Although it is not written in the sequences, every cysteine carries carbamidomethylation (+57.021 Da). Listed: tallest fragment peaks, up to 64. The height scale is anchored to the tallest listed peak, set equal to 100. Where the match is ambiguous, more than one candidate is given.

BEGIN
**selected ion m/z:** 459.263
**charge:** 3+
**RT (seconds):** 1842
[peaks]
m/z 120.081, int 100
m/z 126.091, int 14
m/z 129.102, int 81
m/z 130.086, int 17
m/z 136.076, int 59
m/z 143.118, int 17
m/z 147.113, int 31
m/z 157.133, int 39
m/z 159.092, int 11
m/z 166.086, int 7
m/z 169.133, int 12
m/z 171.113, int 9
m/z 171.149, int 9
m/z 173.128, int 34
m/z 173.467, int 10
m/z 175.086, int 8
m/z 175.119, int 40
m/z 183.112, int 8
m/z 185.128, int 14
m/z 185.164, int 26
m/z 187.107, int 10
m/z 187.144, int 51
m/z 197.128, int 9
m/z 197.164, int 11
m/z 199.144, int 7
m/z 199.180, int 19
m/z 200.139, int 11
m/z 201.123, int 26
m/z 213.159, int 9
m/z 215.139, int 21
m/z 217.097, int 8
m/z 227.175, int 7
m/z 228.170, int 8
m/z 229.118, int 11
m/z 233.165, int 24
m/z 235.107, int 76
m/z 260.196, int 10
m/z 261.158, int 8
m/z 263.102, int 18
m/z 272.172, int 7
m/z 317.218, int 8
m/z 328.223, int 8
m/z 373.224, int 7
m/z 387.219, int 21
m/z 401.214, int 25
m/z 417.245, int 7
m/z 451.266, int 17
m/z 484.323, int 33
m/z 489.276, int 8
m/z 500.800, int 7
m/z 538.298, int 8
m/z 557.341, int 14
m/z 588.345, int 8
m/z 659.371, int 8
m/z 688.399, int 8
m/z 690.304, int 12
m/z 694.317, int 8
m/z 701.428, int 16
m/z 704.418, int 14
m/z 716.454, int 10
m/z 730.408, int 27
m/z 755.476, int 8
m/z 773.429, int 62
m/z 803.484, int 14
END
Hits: no reliable match
Precursor neutral mass: 1374.767 Da

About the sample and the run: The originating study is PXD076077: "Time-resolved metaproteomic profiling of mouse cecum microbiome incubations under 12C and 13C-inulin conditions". enzyme=trypsin. Peptides were fragmented with HCD and the spectra were recorded on Orbitrap Fusion.